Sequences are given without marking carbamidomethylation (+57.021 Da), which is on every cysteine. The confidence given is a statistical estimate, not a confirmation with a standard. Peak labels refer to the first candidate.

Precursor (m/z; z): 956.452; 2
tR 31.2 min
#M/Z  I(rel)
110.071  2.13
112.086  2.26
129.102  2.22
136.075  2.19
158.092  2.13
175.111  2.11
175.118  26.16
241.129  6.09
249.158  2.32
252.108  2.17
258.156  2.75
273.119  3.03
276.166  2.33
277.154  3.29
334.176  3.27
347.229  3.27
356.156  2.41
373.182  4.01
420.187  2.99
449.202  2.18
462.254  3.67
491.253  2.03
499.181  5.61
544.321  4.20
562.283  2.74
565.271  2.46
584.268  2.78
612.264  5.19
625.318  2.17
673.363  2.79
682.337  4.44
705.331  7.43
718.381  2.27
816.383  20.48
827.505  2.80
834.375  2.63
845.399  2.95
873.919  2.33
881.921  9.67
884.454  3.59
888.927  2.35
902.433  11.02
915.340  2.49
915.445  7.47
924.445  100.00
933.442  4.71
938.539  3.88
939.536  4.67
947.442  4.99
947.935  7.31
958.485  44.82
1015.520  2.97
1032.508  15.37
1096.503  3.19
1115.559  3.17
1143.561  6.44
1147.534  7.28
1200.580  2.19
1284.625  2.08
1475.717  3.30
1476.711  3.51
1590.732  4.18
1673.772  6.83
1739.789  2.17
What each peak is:
ion	m/z
imm R-NH3	112.086
y1-NH3	158.092
y1	175.118
b2-NH3	241.129
b2	258.156
y2-NH3	273.119
b3-NH3	356.156
b3	373.182
y3-NH3	420.187
y4	565.271
y6-CH4SO	705.331
b7	816.383
y7-CH4SO	834.375
b8	915.445
parent-CH4SO++	924.445
y8-CH4SO	933.442
parent-H2O++	947.442
parent-NH3++	947.935
y9-CH4SO	1032.508
y9	1096.503
a10	1115.559
b10	1143.561
y10-CH4SO	1147.534
b11	1200.580
y13-CH4SO	1475.717
y13-CH4SO isotope	1476.711
y14-CH4SO	1590.732
b15-CH4SO	1673.772
Suggested sequence: TRDTNIDVVEGM[+15.9949]QFDR
Confidence: 90%
Could also be: none
Formula: C78H126N24O30S; Order not shown by the fragments: T1-R2, T4-D7, V9-E10, Q13-D15

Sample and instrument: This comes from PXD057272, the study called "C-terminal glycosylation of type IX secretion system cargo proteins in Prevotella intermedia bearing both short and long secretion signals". Sampled organism(s): Prevotella intermedia ATCC 25611 = DSM 20706. Anaerobic culture 24 h; membrane, vesicle and culture fluid fractions; partial TFMS deglycosylation; SDS-PAGE into 12 gel segments, in-gel trypsin digestion; nanoLC-MS/MS on Orbitrap Fusion Lumos with FAIMS (-25/-45 V), HCD and targeted CID. The sample: strain: ATCC 25611; medium: brain-heart infusion and tryptic soy broth with hemin, vitamin K and cysteine; time: 24 h growth. Proteolysis: trypsin. Recorded on Orbitrap Fusion Lumos.